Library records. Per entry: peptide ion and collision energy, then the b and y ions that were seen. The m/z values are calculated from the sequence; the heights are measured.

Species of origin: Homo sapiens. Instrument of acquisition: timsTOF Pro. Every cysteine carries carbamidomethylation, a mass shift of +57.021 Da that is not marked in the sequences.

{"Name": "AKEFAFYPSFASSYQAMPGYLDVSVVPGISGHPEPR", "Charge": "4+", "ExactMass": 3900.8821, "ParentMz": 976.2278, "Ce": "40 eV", "mz": [1331.707,1259.609,1188.572,1145.606,1089.554,1054.036,1046.538,988.515,963.940,898.420,892.464,862.901,857.419,779.379,692.347,547.287,498.267,476.250,390.193,329.182,272.172], "intensity": [11,74,57,56,57,71,76,85,65,100,55,47,44,70,38,56,9,73,67,85,60], "ann": ["y13+","b11+","b10+","y11+","y21++","y20++","y10+","y19++","b17++","b16++","y8+","b15++","b7+","y7+","y6+","b5+","y4+","b4+","y7++","b3+","y2+"]}

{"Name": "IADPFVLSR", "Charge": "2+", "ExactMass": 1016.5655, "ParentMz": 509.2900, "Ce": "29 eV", "mz": [904.489,843.461,833.452,718.425,643.345,621.372,474.303,375.235,300.155], "intensity": [31,15,69,100,21,44,51,25,44], "ann": ["y8+","b8+","y7+","y6+","b6+","y5+","y4+","y3+","b3+"]}

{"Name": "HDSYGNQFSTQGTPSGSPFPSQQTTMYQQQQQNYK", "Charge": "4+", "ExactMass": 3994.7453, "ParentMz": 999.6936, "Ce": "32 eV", "mz": [1607.672,1430.154,1423.587,1358.616,1287.090,1269.052,1227.575,1123.021,1064.512,1036.412,949.380,936.453,908.918,844.888,808.395,802.311,730.335,712.297,680.336,661.773,633.263,614.291,569.233,560.210,552.278,532.760,475.194,468.730,424.219,310.176], "intensity": [48,39,25,28,55,57,30,39,6,67,40,46,16,41,78,31,45,100,51,92,39,53,70,43,48,59,41,51,52,75], "ann": ["b15+","y25++","b13+","y10+","y22++","b24++","y9+","y18++","y8+","b9+","b8+","y7+","y14++","y13++","y6+","b7+","y11++","b13++","y5+","b12++","b11++","y9++","b10++","b5+","y4+","y8++","b8++","y7++","y3+","y2+"]}

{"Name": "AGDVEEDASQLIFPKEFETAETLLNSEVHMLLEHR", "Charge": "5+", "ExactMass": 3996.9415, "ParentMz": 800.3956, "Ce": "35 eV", "mz": [1442.239,1364.674,1250.631,1163.599,1115.485,1002.401,946.488,935.488,910.970,874.342,846.448,798.429,795.925,739.383,716.273,682.841,667.389,554.305,517.782,472.204,468.248,343.161,244.093], "intensity": [29,6,21,45,35,38,41,60,59,14,100,38,66,51,27,66,42,55,80,49,61,27,37], "ann": ["y24++","y11+","y10+","y9+","b11+","b10+","y16++","y7+","y15++","b9+","y14++","y6+","y13++","y12++","b7+","y11++","y5+","y4+","y8++","b5+","y7++","b4+","b3+"]}

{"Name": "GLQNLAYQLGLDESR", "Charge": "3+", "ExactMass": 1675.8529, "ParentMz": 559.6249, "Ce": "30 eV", "mz": [1151.569,1080.532,917.469,888.457,789.410,760.399,676.326,619.305,597.336,526.298,506.221,391.194,299.171,262.151], "intensity": [16,23,48,34,39,42,78,65,52,45,77,26,100,60], "ann": ["y10+","y9+","y8+","b8+","y7+","b7+","y6+","y5+","b6+","b5+","y4+","y3+","b3+","y2+"]}

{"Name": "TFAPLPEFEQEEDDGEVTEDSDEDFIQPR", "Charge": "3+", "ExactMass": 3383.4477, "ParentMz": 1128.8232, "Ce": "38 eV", "mz": [1221.538,1106.511,1019.479,903.461,775.410,756.393,660.383,530.297,513.314,400.230,272.172], "intensity": [36,38,45,52,34,21,6,100,39,43,56], "ann": ["y10+","y9+","y8+","b8+","y6+","b7+","y5+","b5+","y4+","y3+","y2+"]}